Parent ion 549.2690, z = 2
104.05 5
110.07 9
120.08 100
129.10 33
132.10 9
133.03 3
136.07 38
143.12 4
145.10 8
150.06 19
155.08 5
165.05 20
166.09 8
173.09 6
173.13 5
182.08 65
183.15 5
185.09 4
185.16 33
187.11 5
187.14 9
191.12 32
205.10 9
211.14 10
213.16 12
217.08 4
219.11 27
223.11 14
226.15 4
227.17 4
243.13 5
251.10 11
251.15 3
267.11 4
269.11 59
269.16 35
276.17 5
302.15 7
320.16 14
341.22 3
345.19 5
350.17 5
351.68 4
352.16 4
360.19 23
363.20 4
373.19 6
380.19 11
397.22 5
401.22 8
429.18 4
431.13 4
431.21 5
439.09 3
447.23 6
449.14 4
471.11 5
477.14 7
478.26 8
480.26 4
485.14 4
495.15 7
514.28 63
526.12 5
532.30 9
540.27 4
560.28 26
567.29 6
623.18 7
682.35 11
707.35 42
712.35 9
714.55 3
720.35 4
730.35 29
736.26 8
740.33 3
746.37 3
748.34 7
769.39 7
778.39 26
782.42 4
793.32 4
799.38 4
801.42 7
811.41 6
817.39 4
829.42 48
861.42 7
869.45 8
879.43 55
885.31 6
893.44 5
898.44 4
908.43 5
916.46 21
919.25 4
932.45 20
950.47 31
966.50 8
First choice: FGFKSYVSY
Match probability: 99%
PTMs: none; Precursor mass error: +0.5 ppm; Intensity explained: 39%; Bond coverage: 8 of 8; From protein: Macoilin (MACO1, Q8N5G2); Location: 168-176; Precursor neutral mass: 1096.523 Da; Residues whose order the peaks leave open: none
Annotated peaks: 120.08 imm F; 136.07 imm Y; 182.08 y1; 205.10 b2; 251.10 y2-H2O; 269.11 y2; 345.19 FKS-H2O internal; 350.17 y3-H2O; 352.16 b3; 363.20 FKS internal; 447.23 y7 2+; 478.26 KSYV internal; 480.26 b4; 540.27 parent-H2O 2+; 567.29 b5; 712.35 b6-H2O; 730.35 b6; 746.37 y6; 801.42 a7; 811.41 b7-H2O; 829.42 b7; 893.44 y7; 898.44 b8-H2O; 916.46 b8; 932.45 y8-H2O; 950.47 y8

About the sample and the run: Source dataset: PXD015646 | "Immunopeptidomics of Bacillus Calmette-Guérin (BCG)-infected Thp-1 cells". Sample details: organism: Homo sapiens infected with Mycobacterium bovis BCG; strain: THP-1; material: macrophage-like cells (PMA-differentiated); treatment: infection with BCG-GFP; extract: HLA class I-bound peptides (W6/32 immunoprecipitation); fraction: pooled odd HPLC fractions. The peptides went into the measurement without being digested by a protease. Run on Orbitrap Fusion Lumos.